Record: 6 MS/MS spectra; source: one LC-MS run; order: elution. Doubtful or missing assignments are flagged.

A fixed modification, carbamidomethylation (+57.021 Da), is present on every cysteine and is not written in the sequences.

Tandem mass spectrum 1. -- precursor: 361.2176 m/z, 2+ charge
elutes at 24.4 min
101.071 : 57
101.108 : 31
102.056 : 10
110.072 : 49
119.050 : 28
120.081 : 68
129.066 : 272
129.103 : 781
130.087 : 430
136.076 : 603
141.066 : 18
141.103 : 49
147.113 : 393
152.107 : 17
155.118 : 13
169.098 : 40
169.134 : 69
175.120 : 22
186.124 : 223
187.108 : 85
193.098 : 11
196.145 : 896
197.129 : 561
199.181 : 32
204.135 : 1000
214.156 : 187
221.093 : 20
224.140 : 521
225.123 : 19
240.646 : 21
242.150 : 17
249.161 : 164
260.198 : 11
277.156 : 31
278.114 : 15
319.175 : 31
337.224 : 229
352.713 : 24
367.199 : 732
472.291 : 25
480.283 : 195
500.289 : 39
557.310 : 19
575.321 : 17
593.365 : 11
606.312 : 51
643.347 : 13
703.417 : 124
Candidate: GAILGYK - less likely; GALLGYK - less likely
I/L variants: identical fragment masses.
What each peak is (top candidate): 101.071 [a2]; 101.108 [Imm-K]; 129.066 [b2]; 129.103 [y1-H2O]; 130.087 [y1-NH3]; 136.076 [Imm-Y]; 147.113 [y1]; 193.098 [internal-GY-CO]; 214.156 [a3]; 221.093 [internal-GY]; 224.140 [b3-H2O]; 240.646 [y4 2+]; 242.150 [b3]; 337.224 [b4-H2O]; 367.199 [y3]; 480.283 [y4]; 557.310 [b6-H2O]; 575.321 [b6]; 593.365 [y5]

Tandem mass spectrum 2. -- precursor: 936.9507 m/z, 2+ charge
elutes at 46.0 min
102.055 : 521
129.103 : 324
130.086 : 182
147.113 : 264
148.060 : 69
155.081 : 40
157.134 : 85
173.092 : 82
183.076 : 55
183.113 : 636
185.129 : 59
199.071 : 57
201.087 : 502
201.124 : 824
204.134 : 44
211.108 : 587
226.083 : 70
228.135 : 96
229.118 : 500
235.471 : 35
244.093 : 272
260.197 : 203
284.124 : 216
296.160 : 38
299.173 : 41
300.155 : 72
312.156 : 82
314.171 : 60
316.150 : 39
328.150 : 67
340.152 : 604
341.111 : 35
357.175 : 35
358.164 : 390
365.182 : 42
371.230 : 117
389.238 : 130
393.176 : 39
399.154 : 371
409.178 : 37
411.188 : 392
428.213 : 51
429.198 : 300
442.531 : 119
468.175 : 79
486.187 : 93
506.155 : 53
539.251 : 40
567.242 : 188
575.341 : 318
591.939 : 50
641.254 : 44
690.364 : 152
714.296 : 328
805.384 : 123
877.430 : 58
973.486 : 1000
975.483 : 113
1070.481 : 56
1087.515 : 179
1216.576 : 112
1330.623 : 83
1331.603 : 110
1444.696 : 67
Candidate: not identified
Part of the spectrum fits: EVEALNENPADDSVEIK/2 at m/z 936.45, with 147.113 [y1]; 229.118 [b2]; 260.197 [y2]; 358.164 [b3]; 389.238 [y3]; 429.198 [b4]; 575.341 [y5]; 690.364 [y6]; 973.486 [y9]; 1216.576 [y11]

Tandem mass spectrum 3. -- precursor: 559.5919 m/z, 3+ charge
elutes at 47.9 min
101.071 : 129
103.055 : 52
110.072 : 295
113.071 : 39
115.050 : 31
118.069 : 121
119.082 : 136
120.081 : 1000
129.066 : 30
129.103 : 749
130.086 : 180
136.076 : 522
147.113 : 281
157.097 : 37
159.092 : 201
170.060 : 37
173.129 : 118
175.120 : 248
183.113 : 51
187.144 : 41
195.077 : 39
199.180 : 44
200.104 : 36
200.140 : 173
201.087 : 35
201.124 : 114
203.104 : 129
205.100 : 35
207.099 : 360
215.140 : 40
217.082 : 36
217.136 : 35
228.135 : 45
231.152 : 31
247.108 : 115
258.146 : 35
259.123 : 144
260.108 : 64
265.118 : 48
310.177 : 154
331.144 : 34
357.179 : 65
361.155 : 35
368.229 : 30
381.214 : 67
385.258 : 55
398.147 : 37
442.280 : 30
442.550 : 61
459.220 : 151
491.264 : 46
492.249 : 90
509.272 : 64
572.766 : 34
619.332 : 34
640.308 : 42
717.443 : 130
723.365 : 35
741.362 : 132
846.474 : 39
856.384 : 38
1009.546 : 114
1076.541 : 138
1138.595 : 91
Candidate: MKWNNFDTMQAYK - almost certain
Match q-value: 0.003
What each peak is: 101.071 [Imm-Q]; 120.081 [Imm-F]; 129.103 [y1-H2O]; 130.086 [y1-NH3]; 136.076 [Imm-Y]; 147.113 [y1]; 159.092 [Imm-W]; 310.177 [y2]; 331.144 [internal-MQA]; 361.155 [internal-TMQ]; 381.214 [y3]; 491.264 [y4-H2O]; 492.249 [y4-NH3]; 509.272 [y4]; 640.308 [y5]; 741.362 [y6]; 856.384 [y7]

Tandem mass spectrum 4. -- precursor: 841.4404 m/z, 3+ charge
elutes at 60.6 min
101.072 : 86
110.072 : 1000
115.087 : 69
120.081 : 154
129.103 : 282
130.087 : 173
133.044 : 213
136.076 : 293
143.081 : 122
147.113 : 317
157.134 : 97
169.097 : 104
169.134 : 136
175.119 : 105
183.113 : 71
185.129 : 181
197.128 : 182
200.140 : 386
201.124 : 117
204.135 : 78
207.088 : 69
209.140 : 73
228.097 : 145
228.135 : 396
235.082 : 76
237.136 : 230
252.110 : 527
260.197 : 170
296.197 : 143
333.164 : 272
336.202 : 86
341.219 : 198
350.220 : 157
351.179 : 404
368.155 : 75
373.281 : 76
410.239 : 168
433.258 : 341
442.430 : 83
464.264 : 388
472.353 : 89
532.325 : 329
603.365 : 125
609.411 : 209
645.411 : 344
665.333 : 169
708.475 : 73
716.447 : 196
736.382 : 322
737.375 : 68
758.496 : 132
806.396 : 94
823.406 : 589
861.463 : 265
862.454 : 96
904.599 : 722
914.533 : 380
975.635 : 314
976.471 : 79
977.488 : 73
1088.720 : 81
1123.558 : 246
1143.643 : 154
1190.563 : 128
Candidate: no peptide assigned

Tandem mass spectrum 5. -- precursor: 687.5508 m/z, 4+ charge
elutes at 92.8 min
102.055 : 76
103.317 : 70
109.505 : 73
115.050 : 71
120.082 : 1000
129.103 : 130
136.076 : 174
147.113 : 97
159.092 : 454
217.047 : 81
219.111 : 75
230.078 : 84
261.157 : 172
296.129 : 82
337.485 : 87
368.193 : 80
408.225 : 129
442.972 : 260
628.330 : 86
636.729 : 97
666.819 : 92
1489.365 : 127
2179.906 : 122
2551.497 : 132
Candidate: not identified

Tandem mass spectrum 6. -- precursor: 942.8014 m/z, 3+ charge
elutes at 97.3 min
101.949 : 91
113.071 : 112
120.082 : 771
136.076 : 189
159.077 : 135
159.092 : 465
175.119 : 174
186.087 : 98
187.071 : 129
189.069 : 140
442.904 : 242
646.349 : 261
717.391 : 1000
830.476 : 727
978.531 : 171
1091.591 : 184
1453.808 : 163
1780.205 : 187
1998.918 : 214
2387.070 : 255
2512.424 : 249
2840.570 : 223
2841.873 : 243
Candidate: no confident match

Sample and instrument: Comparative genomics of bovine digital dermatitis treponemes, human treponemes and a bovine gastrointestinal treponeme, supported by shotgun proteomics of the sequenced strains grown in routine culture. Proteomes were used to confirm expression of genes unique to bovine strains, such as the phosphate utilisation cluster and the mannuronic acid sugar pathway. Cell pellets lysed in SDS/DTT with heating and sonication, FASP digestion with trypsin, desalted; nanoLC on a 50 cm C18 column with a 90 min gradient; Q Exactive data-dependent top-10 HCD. Sample details: material: cell pellet. The sample was digested using trypsin. The measurements were made on Q Exactive.